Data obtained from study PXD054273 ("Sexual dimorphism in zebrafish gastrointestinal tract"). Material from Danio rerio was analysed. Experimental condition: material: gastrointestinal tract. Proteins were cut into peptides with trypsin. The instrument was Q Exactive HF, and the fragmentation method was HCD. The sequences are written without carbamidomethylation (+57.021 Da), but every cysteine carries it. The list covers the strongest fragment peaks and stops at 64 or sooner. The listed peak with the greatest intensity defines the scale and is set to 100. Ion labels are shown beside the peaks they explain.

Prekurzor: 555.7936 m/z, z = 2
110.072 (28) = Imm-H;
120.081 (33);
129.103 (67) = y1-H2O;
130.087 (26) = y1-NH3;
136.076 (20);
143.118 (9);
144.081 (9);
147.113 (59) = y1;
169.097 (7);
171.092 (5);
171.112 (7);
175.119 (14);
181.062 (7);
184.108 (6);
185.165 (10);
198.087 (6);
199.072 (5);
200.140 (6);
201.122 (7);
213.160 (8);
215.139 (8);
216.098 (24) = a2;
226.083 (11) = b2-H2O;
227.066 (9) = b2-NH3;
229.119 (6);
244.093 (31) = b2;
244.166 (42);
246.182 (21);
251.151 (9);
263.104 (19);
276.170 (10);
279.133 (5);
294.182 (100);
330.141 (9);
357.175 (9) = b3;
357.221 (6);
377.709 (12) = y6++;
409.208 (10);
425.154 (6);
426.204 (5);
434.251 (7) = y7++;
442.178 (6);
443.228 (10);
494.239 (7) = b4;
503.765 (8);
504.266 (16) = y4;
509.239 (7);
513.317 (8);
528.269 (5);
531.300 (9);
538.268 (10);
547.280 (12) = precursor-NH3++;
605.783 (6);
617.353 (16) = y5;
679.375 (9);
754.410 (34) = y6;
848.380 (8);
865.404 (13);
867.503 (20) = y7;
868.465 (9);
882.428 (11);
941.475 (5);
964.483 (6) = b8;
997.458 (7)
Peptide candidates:
* QDIHLEVEK (prob. 50%)
* QIDHLEEVK (prob. 20%)
* anything else (prob. 30%)
Neutral mass: 1109.573 Da